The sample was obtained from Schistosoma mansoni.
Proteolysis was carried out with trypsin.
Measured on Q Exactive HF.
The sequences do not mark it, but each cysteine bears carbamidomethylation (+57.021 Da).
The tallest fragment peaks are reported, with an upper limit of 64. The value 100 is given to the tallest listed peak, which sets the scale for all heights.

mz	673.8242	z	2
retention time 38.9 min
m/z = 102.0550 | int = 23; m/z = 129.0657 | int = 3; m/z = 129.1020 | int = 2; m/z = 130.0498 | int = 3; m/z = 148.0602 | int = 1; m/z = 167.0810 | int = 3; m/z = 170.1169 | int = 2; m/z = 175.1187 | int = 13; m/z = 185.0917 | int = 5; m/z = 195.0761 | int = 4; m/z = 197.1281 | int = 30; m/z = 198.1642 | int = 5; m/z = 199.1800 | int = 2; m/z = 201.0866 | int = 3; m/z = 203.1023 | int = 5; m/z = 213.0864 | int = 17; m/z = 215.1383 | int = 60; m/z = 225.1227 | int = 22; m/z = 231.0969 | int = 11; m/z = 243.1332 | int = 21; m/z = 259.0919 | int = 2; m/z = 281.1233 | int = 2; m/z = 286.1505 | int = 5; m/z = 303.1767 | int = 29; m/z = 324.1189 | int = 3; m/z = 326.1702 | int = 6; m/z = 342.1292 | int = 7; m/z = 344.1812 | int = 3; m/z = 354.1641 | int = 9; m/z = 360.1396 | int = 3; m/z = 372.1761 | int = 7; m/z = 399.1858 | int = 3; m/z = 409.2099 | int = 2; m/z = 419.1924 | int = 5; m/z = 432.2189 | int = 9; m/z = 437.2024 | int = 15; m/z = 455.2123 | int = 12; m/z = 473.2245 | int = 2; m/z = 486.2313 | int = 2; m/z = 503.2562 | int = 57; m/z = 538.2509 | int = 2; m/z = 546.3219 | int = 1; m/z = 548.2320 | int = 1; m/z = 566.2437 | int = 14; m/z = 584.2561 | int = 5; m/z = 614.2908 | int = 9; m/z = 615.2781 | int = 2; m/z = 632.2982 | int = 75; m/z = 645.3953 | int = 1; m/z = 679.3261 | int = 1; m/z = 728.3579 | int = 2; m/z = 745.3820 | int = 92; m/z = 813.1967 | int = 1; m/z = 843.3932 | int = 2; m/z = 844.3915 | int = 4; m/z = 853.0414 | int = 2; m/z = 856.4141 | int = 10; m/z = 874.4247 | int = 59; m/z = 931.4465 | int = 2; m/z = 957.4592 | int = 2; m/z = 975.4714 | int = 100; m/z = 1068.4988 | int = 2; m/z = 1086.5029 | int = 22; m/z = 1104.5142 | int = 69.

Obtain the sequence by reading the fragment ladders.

For the precursor at m/z 673.8242 in charge state 2+, the neutral mass is 1345.634 Da.

y-ion ladder, read starting at the C-terminus, from H2O plus a proton (19.018):
y1 175.1187: +156.1009 = R
y2 303.1767: +128.0580 = Q
y3 432.2189: +129.0422 = E
y4 503.2562: +71.0373 = A
y5 632.2982: +129.0420 = E
y6 745.3820: +113.0838 = L/I
y7 874.4247: +129.0427 = E
y8 975.4714: +101.0467 = T
y9 1104.5142: +129.0428 = E
Gap between the last y ion and the whole peptide (MH+): 242.13 = a mass that would fit E + L/I, or K + N

b-ion series, N-terminus onward, starting at 1.007 (a proton):
b2 243.1332: +242.1259 = a mass that would fit E + L/I, or K + N
b3 372.1761: +129.0429 = E
b4 473.2245: +101.0484 = T
b? 844.3915: +371.1670 = a gap (residues unknown)

Together the steps give (242.1259 Da)ETELEAEQR, with each open stretch written as its mass. Each L may be isoleucine.

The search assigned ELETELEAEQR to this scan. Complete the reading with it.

242.1259: EL, 242.127 by calculation
Whole peptide: calculated 1345.636 Da, measured 1345.634.

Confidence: confident
Ions assigned:
102.0550,a1
175.1187,y1
201.0866,int(EA)
203.1023,int(ET-CO)
213.0864,int(ET-H2O)
215.1383,a2
225.1227,b2-H2O
231.0969,int(ET)
243.1332,b2
286.1505,y2-NH3
303.1767,y2
342.1292,int(ETE-H2O)
344.1812,a3
354.1641,b3-H2O
360.1396,int(ETE)
372.1761,b3
432.2189,y3
455.2123,b4-H2O
473.2245,b4
486.2313,y4-NH3
503.2562,y4
584.2561,b5-H2O
614.2908,y5-H2O
615.2781,y5-NH3
632.2982,y5
728.3579,y6-NH3
745.3820,y6
844.3915,b7
856.4141,y7-H2O
874.4247,y7
957.4592,y8-H2O
975.4714,y8
1086.5029,y9-H2O
1104.5142,y9